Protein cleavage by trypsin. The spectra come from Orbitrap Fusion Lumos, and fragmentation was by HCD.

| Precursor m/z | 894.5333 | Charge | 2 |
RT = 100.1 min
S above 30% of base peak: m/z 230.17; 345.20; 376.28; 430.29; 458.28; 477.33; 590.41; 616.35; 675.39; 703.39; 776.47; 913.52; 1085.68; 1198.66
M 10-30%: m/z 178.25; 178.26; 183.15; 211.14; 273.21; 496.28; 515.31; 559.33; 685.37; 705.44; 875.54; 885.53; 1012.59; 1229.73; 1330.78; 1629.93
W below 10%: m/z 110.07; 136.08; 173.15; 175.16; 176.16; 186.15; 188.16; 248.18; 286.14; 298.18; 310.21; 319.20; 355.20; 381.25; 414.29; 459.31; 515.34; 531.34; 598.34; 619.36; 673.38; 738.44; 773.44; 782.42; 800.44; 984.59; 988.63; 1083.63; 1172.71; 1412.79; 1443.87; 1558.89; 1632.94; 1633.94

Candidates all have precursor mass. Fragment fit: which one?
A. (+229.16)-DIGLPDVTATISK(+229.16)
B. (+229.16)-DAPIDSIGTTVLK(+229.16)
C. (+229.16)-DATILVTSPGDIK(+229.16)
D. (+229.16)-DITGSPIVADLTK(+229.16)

(+229.16)-DITGSPIVADLTK(+229.16), labeled D.

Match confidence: 99%
Annotation: internal-PI-CO at 183.15, internal-PI at 211.14, cleaved tag at 230.17, internal-VAD at 286.14, internal-SPI at 298.18, internal-PIV at 310.21, b1 at 345.20, internal-GSPI at 355.20, y1 at 376.28, internal-PIVA at 381.25, a2 at 430.29, b2 at 458.28, y2-H2O at 459.31, y2 at 477.33, internal-PIVAD at 496.28, a3 at 531.34, b3 at 559.33, y3 at 590.41, b4-H2O at 598.34, b4 at 616.35, a5 at 675.39, b5-H2O at 685.37, b5 at 703.39, y4 at 705.44, y5 at 776.47, b6-H2O at 782.42, b6 at 800.44, y6 at 875.54, precursor-H2O++ at 885.53, b7 at 913.52, a8 at 984.59, y7 at 988.63, b8 at 1012.59, b9 at 1083.63, y8 at 1085.68, y9 at 1172.71, b10 at 1198.66, y10 at 1229.73, y11 at 1330.78, b12 at 1412.79, y12 at 1443.87